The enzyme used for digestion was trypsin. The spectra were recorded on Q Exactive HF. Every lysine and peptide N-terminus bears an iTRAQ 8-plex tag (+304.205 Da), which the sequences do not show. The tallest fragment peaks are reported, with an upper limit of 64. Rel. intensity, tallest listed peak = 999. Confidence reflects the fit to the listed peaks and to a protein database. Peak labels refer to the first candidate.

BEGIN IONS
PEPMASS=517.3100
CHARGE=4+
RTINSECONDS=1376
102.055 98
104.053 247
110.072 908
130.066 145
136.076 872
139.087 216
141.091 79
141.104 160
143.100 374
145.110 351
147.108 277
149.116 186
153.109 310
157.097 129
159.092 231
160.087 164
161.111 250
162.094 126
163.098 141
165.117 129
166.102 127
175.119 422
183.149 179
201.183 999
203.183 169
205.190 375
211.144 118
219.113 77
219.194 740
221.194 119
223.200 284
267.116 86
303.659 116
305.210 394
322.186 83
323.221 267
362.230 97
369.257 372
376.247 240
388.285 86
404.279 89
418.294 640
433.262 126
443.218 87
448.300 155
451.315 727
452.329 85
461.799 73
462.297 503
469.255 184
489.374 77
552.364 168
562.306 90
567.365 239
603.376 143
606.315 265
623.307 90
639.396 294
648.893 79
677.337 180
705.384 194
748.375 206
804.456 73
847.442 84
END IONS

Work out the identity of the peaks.
451.315 y1 +K, 552.364 y2 +T, 639.396 y3 +S, 369.257 b1++ +K, 462.297 b2++ +W, 567.365 b4++ +PL, 648.893 b5++ +Y, 104.053 imm. M, 136.076 imm. Y, 159.092 imm. W, 305.210 cleaved tag

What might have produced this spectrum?
KWPLYMSTK (confident)

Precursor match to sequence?
Against the calculated m/z of 517.3113, the error is -2.6 ppm.